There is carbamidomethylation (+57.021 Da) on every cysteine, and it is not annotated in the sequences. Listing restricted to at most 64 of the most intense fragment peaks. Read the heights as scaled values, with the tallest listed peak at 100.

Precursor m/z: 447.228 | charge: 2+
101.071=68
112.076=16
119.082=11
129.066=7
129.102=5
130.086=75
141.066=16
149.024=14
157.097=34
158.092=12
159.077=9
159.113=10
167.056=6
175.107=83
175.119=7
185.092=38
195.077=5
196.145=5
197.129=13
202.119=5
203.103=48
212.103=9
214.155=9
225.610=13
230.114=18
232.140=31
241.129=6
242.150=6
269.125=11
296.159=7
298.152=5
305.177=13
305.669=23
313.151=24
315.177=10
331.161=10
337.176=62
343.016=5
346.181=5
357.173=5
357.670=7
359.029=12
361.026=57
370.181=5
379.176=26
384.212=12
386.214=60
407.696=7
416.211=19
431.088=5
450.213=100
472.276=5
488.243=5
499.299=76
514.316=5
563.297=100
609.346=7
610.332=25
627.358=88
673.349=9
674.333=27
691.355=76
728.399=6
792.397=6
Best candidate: TTQLAM[Oxidation]GR
Est. probability: 99%
Chemical formula: C35H64N12O13S
Calculated monoisotopic mass: 892.4437 Da
Bonds covered: 7 of 7
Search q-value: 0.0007
Protein match: Toluene tolerance, Ttg2 family protein (C7S16_3991, A0AAW9CYM8)
Protein positions: 75-82
Taxon: Burkholderia thailandensis
Observed mass: 892.441 Da
Order not fixed by the main ion series: none
Annotation: 101.07 Q immonium | 158.09 y1-NH3 | 175.11 a2 | 175.12 y1 | 185.09 b2-H2O | 202.12 internal TQ-CO | 203.10 b2 | 212.10 internal TQ-H2O | 214.16 internal QL-CO | 225.61 y4++ | 230.11 internal TQ | 232.14 y2 | 242.15 internal QL | 313.15 b3-H2O | 315.18 y3-CH4SO | 331.16 b3 | 346.18 y6++ | 379.18 y3 | 386.21 y4-CH4SO | 450.21 y4 | 499.30 y5-CH4SO | 563.30 y5 | 627.36 y6-CH4SO | 674.33 y6-NH3 | 691.36 y6 | 792.40 y7

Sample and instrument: The study's record names Homo sapiens and Burkholderia thailandensis. The study applies BONCAT labelling (azidonorleucine incorporated through an engineered methionyl-tRNA synthetase, then biotin click chemistry and streptavidin enrichment) to Burkholderia thailandensis. It profiles the bacterial proteome during infection of A549 human lung epithelial cells and compares it with bacterial monoculture in LB. Input lysates and enriched eluates were analysed, with three biological replicates per condition for the quantitative comparison. The sample: extract: total lysate (input); fraction: gel band 9. Proteolysis was carried out with trypsin. Measured on Q Exactive.